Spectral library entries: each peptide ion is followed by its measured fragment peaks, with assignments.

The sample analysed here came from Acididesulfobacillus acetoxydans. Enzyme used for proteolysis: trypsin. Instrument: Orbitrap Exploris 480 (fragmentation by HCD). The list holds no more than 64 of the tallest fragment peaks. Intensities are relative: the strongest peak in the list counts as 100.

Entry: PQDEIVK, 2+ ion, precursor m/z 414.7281
	617.34   100
	303.18   77
	185.17   40
	129.10   31 "y1-H2O"
	147.11   28 "y1"
	716.26   24
	690.29   23
	175.12   23
	418.21   23
	565.27   21
	731.40   19 "y6"
	470.19   17 "b4"
	120.08   17
	716.41   17
	130.09   16 "y1-NH3"
	382.17   15
	680.30   13
	273.09   13
	603.34   11 "y5"
	629.22   11
	714.38   9 "y6-NH3"
	553.30   9
	226.12   9 "b2"
	213.16   9
	583.27   9 "b5"
	286.15   8
	115.09   8
	263.07   8
	199.07   8
	101.07   8 "Q immonium"
	182.13   7
	401.18   7
	143.12   7
	110.07   7
	246.18   6 "y2"
	641.36   6
	373.67   6
	341.15   6 "b3"
	618.35   6
	318.15   6
	560.32   6
	611.33   6
	602.33   5
	158.09   5
	173.13   5
	191.09   5
	275.17   5
	461.17   5
	258.15   5
	183.11   5
	404.22   5
	112.09   5
	346.15   4
	406.22   4
	358.16   4
	217.07   4
	201.13   4
	345.65   4
	198.13   4 "a2"
	210.12   4
	617.47   4
	555.28   4 "a5"
	682.34   4 "b6"
	130.07   4
Match probability: 98%

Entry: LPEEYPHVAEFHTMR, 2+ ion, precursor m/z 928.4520
	1224.61   100 "y10"
	891.42   40 "y7"
	871.91   36 "y14²⁺"
	1078.26   34
	1152.55   28
	1078.00   25
	612.80   25 "y10²⁺"
	604.30   24 "y10-NH3²⁺"
	1100.01   23
	469.23   22 "b4"
	919.43   22 "parent-H2O²⁺"
	1074.00   22
	183.15   22 "a2"
	1099.80   21
	1153.07   20
	175.12   20 "y1"
	1073.54   18
	990.49   17 "y8"
	211.14   17 "b2"
	1148.04   16
	880.21   16
	613.30   16
	632.29   16 "b5"
	1021.48   16
	1073.75   16
	922.44   15
	1152.81   15
	691.33   15 "y5"
	356.15   15 "internal PEE"
	922.24   14
	227.10   14 "internal PE"
	519.21   14 "internal PEEY"
	169.10   14
	1017.48   13
	1152.29   13
	880.02   13
	1128.53   12 "y9+i"
	1100.27   12
	1017.23   12
	880.42   12
	1095.50   12
	870.96   12
	1127.53   11 "y9"
	918.64   11
	1147.79   11
	1021.73   11
	922.65   11
	820.37   10 "y6"
	694.33   10 "y11²⁺"
	866.40   10 "b7"
	965.47   10 "b8"
	564.28   9 "y9²⁺"
	863.21   9
	235.12   9 "internal PH"
	918.84   9
	298.18   9
	340.19   9 "b3"
	944.65   9
	1387.65   9 "y11"
	880.62   9
	373.19   9
	817.39   8
	862.61   8
	862.41   8
Match probability: 99%